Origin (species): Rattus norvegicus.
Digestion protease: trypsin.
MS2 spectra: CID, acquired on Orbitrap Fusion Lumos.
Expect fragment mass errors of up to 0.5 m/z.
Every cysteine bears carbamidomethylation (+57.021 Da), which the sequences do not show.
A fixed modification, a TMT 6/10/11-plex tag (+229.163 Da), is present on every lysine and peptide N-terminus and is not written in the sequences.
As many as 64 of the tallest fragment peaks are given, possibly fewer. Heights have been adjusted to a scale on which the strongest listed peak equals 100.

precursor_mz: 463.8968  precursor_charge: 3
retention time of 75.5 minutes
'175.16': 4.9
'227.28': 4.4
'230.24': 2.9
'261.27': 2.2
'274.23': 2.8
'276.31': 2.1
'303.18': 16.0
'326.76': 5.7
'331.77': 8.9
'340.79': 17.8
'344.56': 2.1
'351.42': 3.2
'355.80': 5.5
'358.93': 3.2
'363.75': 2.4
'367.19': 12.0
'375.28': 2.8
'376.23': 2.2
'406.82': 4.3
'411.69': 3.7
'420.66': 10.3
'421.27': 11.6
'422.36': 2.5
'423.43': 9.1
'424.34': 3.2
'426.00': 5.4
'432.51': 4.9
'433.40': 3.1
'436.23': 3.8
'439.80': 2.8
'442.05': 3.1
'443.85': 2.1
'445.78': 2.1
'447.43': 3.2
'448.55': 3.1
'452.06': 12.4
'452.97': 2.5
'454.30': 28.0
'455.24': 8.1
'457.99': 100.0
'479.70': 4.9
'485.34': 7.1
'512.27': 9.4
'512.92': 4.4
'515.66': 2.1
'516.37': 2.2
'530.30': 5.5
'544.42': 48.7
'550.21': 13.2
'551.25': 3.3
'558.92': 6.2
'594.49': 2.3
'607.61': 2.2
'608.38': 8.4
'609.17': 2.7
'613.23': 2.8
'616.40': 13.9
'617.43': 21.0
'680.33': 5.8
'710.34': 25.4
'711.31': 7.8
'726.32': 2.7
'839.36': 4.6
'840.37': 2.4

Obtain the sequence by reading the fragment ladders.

The precursor ion (m/z 463.8968, charge 3+) has a neutral mass of 1388.669 Da.

Series: y; read from: C-terminus; start: water plus a proton (19.018):
y1 175.16: +156.14 = R
y2 274.23: +99.07 = V
y3 421.27: +147.04 = F
y4 550.21: +128.94 = E
y5 710.34: +160.13 = C(+57.02)
y6 839.36: +129.02 = E
End of the y ladder to MH+: 550.32 = a stretch of undetermined residues

From a start of one proton (1.007), the b ions read from the N-terminal end:
b1 367.19: +366.18 = H with the terminal +229.16
b2 454.30: +87.11 = S
b4 680.33: +226.03 = a gap (could be E + P, or L/I + L/I, in either order)

b 454.30 plus y 839.36 differs from the neutral mass plus two protons by 97.02 = P

Answer: the peptide is HSPECEFVR, with calculated mass 1388.671 Da.

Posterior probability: 99%
Peaks accounted for:
mz,ion
457.99,parent-H2O+++
454.30,b2
710.34,y5
340.79,b4++
550.21,y4
367.19,b1
421.27,y3
420.66,b5++ or y6++
512.27,y8++
331.77,b4-H2O++
608.38,b8++
455.24,b2 M+1
711.31,y5 M+1
485.34,b6++
680.33,b4
355.80,y5++
175.16,y1
839.36,y6
436.23,b2-H2O
274.23,y2
422.36,y3 M+1